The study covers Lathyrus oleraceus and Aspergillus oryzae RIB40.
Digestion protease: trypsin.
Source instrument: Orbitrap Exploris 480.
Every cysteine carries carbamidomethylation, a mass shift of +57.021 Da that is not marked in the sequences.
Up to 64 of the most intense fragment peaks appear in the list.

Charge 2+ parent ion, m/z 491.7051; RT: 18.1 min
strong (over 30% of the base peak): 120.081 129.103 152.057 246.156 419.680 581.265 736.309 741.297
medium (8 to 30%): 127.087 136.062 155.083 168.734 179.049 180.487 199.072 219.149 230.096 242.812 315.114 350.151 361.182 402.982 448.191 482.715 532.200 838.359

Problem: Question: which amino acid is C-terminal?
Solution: R, that is, arginine.

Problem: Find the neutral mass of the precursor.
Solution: (m/z − 1.00728) × 2 = 981.396 Da.

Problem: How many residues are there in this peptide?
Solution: Residue count: 9.

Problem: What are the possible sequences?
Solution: SGPCGYN(+0.98)AR
Match confidence: 0.99

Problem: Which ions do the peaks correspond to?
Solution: 127.087 internal-GP-CO, 155.083 internal-GP, 246.156 y2, 315.114 internal-GPC, 361.182 y3, 419.680 y7++, 448.191 y8++, 581.265 y5, 741.297 y6, 838.359 y7